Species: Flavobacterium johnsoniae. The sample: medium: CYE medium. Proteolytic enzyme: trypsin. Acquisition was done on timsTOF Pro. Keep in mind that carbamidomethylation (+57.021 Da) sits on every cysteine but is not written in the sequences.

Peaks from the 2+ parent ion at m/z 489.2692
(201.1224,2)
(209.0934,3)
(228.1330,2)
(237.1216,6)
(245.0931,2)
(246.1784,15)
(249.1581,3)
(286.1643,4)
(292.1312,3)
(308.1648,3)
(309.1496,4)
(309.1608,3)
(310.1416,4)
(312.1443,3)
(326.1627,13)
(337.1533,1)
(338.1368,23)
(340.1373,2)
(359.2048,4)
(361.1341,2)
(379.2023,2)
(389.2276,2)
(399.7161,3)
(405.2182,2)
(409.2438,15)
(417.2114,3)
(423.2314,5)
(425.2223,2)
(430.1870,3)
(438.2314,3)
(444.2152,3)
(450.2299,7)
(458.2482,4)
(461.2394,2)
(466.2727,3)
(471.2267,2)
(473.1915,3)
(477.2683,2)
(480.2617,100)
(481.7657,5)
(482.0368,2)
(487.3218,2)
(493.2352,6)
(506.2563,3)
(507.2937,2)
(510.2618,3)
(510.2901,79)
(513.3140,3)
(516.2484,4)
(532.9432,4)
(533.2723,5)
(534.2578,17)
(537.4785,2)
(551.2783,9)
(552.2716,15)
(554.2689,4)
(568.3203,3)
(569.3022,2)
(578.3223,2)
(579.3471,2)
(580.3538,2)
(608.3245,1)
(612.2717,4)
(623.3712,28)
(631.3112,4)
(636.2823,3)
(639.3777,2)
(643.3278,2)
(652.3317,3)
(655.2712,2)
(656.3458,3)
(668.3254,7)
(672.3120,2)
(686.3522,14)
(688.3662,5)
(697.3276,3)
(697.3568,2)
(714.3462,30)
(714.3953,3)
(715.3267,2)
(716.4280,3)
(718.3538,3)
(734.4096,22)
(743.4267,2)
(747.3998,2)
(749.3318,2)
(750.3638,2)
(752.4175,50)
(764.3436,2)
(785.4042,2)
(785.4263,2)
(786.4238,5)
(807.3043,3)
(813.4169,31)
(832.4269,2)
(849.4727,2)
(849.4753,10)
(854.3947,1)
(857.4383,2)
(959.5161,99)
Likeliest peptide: QPEITYVK, 99%
Monoisotopic mass: 976.5229 Da
Precursor mass error: +0.9 ppm
Bond coverage: 6 of 7
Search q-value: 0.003
Species: Flavobacterium johnsoniae
Precursor neutral mass: 976.524 Da
Peptide ends: one end was not made by the enzyme
Stretches of unproven order: V7-K8
Marked peaks: 480.2617 is prec-H2O 2+; 510.2901 is y4; 752.4175 is y6; 813.4169 is b7-H2O; 714.3462 is b6-H2O; 623.3712 is y5; 338.1368 is b3-NH3; 734.4096 is y6-H2O; 409.2438 is y3; 552.2716 is b5-NH3; 246.1784 is y2; 551.2783 is b5-H2O; 450.2299 is b4-H2O; 209.0934 is b2-NH3; 715.3267 is b6-NH3; 849.4727 is y7; 477.2683 is int. ITYV; 569.3022 is b5; 337.1533 is b3-H2O